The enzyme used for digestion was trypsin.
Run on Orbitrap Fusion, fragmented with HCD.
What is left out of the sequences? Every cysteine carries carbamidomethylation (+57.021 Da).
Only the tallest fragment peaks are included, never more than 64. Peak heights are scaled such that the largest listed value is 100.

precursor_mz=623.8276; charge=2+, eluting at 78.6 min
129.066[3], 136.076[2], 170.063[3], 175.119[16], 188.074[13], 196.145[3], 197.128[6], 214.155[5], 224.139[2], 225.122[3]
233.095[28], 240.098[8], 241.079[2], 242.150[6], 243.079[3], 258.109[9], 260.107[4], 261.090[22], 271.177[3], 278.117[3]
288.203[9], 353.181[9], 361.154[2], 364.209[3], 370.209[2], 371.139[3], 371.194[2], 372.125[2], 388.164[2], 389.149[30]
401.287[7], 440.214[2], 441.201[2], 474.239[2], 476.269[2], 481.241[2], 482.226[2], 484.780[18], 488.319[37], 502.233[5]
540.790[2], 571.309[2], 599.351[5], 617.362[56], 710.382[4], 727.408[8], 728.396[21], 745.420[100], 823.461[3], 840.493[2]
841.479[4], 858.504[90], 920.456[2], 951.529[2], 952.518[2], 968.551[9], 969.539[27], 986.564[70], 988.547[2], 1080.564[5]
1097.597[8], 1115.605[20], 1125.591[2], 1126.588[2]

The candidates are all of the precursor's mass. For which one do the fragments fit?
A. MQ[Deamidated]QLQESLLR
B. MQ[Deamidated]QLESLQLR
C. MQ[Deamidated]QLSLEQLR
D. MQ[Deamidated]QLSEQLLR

A

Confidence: high
Fragment assignments:
| m/z | ion |
|---|---|
| 175.119 | y1 |
| 288.203 | y2 |
| 401.287 | y3 |
| 488.319 | y4 |
| 617.362 | y5 |
| 745.420 | y6 |
| 858.504 | y7 |
| 986.564 | y8 |
| 1115.605 | y9 |
| 261.090 | b2 |
| 389.149 | b3 |
| 502.233 | b4 |
| 271.177 | y2-NH3 |
| 599.351 | y5-H2O |
| 727.408 | y6-H2O |
| 728.396 | y6-NH3 |
| 364.209 | y6-H2O++ |
| 840.493 | y7-H2O |
| 841.479 | y7-NH3 |
| 968.551 | y8-H2O |
| 969.539 | y8-NH3 |
| 484.780 | y8-H2O++ |
| 1097.597 | y9-H2O |
| 243.079 | b2-H2O |
| 371.139 | b3-H2O |
| 372.125 | b3-NH3 |
| 233.095 | a2 |
| 361.154 | a3 |
| 474.239 | a4 |
| 214.155 | int QL-CO |
| 242.150 | int QL |
| 258.109 | int Q[Deamidated]Q |
| 370.209 | int QLQ |
| 371.194 | int Q[Deamidated]QL |